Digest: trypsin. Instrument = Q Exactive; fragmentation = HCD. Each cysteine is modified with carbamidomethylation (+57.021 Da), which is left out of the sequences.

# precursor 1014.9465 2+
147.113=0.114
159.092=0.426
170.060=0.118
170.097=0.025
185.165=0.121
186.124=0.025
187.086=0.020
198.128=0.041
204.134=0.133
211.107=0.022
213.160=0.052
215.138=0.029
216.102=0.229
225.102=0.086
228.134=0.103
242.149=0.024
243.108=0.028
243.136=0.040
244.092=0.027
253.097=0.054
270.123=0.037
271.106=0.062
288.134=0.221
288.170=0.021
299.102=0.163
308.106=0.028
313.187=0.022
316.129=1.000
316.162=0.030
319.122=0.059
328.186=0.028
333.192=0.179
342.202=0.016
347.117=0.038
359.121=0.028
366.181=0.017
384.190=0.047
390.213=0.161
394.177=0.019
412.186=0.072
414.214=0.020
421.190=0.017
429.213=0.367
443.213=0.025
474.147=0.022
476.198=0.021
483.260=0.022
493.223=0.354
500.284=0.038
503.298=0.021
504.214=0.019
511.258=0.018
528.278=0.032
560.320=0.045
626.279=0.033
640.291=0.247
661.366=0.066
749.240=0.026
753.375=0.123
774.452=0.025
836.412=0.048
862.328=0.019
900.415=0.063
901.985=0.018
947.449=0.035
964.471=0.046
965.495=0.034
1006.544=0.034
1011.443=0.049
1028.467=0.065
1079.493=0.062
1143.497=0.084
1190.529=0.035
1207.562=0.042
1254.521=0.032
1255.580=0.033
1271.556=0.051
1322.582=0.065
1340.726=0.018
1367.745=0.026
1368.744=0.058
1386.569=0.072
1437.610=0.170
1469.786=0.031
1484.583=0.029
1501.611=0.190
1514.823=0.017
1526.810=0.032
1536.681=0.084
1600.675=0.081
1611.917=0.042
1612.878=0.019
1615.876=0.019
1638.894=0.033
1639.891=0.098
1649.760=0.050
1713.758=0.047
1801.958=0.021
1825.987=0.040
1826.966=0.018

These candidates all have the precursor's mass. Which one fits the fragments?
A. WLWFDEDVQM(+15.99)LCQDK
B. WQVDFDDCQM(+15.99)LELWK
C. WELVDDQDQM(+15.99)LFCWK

C - WELVDDQDQM(+15.99)LFCWK.

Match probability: 99%
Marked peaks: y1 (147.11), immonium W (159.09), int. LV-28 (185.17), int. LV (213.16), int. EL-28 (215.14), int. EL (243.14), int. DQ (244.09), a2 (288.13), int. FC (308.11), b2 (316.13), y2-17 (316.16), int. CW-28 (319.12), int. LVD (328.19), y2 (333.19), int. ELV (342.20), int. CW (347.12), int. DDQ (359.12), int. LFC (421.19), b3 (429.21), int. LVDD (443.21), int. DDQD (474.15), y3-17 (476.20), y3 (493.22), a4 (500.28), int. DQM(+15.99)L (504.21), b4 (528.28), y4 (640.29), y5 (753.38), y6-64 (836.41), y6 (900.42), y7-64 (964.47), y7-17 (1011.44), y7 (1028.47), y8-64 (1079.49), y8 (1143.50), y9-64 (1207.56), y9-17 (1254.52), y9 (1271.56), y10-64 (1322.58), y10 (1386.57), y11-64 (1437.61), y11-17 (1484.58), y11 (1501.61), y12-64 (1536.68), y12 (1600.68), y13-64 (1649.76), y13 (1713.76)